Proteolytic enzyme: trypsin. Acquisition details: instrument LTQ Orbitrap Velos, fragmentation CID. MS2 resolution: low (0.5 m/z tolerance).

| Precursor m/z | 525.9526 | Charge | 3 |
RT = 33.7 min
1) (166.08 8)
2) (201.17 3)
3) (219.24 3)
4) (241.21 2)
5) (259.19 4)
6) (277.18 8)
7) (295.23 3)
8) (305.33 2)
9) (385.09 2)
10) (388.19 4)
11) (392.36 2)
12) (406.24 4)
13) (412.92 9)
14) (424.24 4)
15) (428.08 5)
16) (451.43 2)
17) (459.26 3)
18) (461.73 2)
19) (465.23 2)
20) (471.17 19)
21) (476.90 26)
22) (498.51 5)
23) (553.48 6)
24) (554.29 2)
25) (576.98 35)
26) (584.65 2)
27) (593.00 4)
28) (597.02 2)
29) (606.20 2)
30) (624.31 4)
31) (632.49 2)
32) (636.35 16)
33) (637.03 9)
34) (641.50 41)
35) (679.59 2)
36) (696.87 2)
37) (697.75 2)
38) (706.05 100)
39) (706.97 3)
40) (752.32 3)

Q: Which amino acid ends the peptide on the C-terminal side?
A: Phenylalanine (F)

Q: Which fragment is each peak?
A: 166.08 -> y1 +F | 295.23 -> y2 +E | 424.24 -> y3 +E | 624.31 -> y5 +AE | 752.32 -> y6 +Q | 593.00 -> y7++ +K[iTRAQ8plex] | 392.36 -> b1 +[iTRAQ8plex]-S | 412.92 -> b2++ +K[iTRAQ8plex] | 476.90 -> b3++ +Q | 576.98 -> b5++ +AE | 641.50 -> b6++ +E | 706.05 -> b7++ +E | 277.18 -> y2-H2O | 406.24 -> y3-H2O

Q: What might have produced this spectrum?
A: {"[iTRAQ8plex]-SK[iTRAQ8plex]QAEEEF": "99%"}

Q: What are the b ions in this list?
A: b1, b2, b3, b5, b6 and b7.

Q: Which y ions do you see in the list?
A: y1, y2, y3, y5, y6 and y7.

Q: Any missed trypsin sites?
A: Total missed: 1 (after K2).

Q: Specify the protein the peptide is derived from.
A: Threonine--tRNA ligase 1, cytoplasmic (Tars1, Q5XHY5, Rattus norvegicus), residues 688 to 695 (other genes whose proteins hold it: 1).